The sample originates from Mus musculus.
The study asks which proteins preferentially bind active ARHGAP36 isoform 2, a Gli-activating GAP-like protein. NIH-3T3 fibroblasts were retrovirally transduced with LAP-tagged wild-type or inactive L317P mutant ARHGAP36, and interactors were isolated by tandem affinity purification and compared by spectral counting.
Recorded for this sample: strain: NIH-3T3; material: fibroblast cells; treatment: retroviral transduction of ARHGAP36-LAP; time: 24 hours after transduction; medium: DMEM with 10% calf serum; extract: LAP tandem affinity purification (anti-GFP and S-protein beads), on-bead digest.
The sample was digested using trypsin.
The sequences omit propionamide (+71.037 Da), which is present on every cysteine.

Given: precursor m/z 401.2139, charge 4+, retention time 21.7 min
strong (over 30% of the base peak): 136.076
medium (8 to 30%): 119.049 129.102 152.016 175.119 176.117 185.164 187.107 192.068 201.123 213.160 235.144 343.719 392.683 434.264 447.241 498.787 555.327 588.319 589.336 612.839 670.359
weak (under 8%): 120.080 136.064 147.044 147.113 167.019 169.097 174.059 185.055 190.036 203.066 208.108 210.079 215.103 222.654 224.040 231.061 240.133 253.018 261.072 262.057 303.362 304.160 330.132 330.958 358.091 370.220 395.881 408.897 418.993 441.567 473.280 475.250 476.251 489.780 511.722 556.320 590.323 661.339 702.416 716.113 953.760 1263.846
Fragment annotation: {"136.076": "immonium Y", "175.119": "y1", "187.107": "int(VD-CO)", "203.066": "int(DD-CO)", "215.103": "int(VD)", "222.654": "y3++", "231.061": "int(DD)", "235.144": "a2", "370.220": "y6++", "408.897": "y10+++", "434.264": "y7++", "447.241": "y11+++", "489.780": "y8-H2O++", "498.787": "y8++", "555.327": "y9++", "612.839": "y10++", "670.359": "y11++"}
Best match: YVDDIEKGHTLRR
How sure: 0.99
Mods: none | Elemental formula: C69H112N22O22 | Precursor error: -3.5 ppm | Intensity explained: 49% | Cleavages seen: 8 of 12 | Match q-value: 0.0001 | From protein: KN motif and ankyrin repeat domain-containing protein 2 (Kank2, Q8BX02) | Location: 49-61 | Observed mass: 1600.826 Da